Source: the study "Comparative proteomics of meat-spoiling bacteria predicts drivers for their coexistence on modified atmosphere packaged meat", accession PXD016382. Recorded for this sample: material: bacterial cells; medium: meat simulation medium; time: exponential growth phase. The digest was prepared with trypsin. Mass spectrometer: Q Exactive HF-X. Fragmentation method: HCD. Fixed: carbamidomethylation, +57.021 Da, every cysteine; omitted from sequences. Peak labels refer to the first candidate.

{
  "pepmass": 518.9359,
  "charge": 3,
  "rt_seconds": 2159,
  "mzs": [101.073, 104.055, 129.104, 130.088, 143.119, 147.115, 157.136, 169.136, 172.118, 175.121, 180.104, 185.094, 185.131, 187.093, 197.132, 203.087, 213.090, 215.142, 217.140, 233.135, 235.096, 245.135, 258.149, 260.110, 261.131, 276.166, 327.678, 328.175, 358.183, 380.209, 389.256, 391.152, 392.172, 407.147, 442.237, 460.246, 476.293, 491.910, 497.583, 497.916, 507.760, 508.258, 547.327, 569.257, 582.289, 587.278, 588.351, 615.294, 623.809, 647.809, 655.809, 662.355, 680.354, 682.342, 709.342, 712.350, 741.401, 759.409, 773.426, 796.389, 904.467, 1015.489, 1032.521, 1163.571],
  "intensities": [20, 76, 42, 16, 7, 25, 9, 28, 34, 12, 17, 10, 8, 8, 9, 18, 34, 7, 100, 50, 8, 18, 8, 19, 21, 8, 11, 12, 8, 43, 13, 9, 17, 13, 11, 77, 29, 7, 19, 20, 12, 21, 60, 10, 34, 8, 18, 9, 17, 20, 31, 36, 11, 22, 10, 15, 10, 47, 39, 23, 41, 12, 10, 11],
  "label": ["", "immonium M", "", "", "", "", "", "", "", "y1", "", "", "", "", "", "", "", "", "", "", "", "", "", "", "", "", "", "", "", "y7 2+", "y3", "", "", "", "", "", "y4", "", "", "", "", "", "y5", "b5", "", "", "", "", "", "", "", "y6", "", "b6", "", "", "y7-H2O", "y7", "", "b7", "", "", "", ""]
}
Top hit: GM[+15.9949]LHNLNPDASITR
Certainty: confident, 99%
PTMs: oxidation on M2
Chemical formula: C64H107N21O22S
Monoisotopic mass: 1553.7620 Da
Mass error: +15.3 ppm
Matched intensity: 27%
Bond coverage: 8 of 13
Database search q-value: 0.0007
Protein's organism: Carnobacterium maltaromaticum
Residues whose order the peaks leave open: G1-N5, I12-T13
Likely also present: MLM[+15.9949]MQMGQKPSEK/3 at m/z 518.92, with y1 147.115, b2 245.135, b3 392.172, y4 460.246, y7 773.426, y8 904.467, y9 1032.521, y10 1163.571